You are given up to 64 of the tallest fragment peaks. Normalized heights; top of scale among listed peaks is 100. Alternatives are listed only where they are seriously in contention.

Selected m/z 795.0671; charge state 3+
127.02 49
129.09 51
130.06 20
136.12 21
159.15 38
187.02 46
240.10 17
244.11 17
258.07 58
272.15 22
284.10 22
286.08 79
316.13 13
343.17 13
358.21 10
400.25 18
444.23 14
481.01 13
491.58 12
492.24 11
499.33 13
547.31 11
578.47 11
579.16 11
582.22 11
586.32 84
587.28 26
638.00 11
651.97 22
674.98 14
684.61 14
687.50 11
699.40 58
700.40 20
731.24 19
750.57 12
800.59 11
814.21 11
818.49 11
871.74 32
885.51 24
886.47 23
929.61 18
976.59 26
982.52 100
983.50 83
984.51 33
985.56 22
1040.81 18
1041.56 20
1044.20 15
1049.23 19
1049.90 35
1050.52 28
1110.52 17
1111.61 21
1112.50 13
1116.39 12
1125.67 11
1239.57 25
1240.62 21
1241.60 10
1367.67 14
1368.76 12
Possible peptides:
1. VWEQVDQMKEQPWISVQPR (0.99)
Elemental formula: C107H163N29O31S
Calculated mass: 2382.1791 Da
Precursor error: +0.2 ppm
Share of listed intensity explained: 46%
Cleavages seen: 13 of 18
Order taken from the database: V1-W2, E3-V5, Q7-M8, P18-R19
Annotation:
m/z 982.52: y8
m/z 586.32: y5
m/z 286.08: b2
m/z 699.40: y6
m/z 258.07: a2
m/z 159.15: imm W
m/z 1049.90: y17^2+
m/z 871.74: y14^2+
m/z 587.28: y5 isotope
m/z 1239.57: y10
m/z 885.51: y7
m/z 272.15: y2
m/z 1240.62: y10 isotope
m/z 700.40: y6 isotope
m/z 400.25: y3
m/z 1110.52: y9
m/z 684.61: y11^2+
m/z 1367.67: y11
m/z 499.33: y4
m/z 1368.76: y11 isotope
m/z 814.21: y13^2+

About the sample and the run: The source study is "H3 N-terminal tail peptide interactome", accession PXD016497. The sample is from Xenopus laevis. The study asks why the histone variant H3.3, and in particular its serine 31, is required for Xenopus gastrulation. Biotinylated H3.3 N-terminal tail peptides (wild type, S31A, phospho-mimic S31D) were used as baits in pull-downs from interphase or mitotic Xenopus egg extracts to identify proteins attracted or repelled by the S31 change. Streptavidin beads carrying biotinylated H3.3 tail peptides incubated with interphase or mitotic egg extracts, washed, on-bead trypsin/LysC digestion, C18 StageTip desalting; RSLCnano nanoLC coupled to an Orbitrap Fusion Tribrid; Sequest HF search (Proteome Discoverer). Experimental condition: material: egg extract; extract: biotinylated H3.3 N-terminal tail peptide pull-down, streptavidin beads. Enzymatic digestion was performed using trypsin. Frag. method: HCD. Fragment m/z values are accurate only to about 0.5.